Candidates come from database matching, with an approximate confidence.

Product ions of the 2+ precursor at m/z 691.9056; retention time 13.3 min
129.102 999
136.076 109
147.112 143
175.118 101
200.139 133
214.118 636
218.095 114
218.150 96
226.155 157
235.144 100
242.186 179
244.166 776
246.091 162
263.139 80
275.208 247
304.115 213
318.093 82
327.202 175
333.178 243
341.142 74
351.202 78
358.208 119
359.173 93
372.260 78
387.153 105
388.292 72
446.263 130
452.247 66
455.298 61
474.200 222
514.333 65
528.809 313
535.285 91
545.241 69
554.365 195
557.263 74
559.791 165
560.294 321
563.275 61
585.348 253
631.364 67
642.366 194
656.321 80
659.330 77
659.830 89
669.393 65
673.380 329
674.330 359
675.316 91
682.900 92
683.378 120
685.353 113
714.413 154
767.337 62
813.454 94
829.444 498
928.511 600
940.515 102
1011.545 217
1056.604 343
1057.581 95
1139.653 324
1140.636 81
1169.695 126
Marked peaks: 147.112: y1 | 244.166: y2 | 372.260: y3 | 514.333: y5 | 714.413: y7 | 829.444: y8 | 928.511: y9 | 1056.604: y10 | 528.809: y10++ | 1169.695: y11 | 585.348: y11++ | 642.366: y12++ | 214.118: b2 | 327.202: b3 | 455.298: b4 | 554.365: b5 | 669.393: b6 | 940.515: b9 | 1011.545: b10 | 1139.653: b11 | 129.102: y1-H2O | 226.155: y2-H2O | 682.900: prec-H2O++ | 200.139: int AK | 242.186: int IK | 387.153: int DAEA
Putative IDs:
1. VNIKVDAEAAKPK - confident
Elemental formula: C61H107N17O19; Theoretical neutral mass: 1381.7929 Da; Share of listed intensity explained: 59%; Cleavages seen: 11 of 12; From protein: Iron-sulfur cluster carrier protein (Celly_0881, F0RD26); Location: 77-89; Measured neutral mass: 1381.797 Da

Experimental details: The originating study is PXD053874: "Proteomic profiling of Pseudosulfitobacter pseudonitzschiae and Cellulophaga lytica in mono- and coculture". The study's record names Cellulophaga lytica and Pseudosulfitobacter pseudonitzschiae. Sample details: material: cells from agar colonies; medium: RMAR agar (1.2% agar). The peptides come from proteins digested with trypsin. How were the spectra acquired? On Orbitrap Exploris 480, using HCD.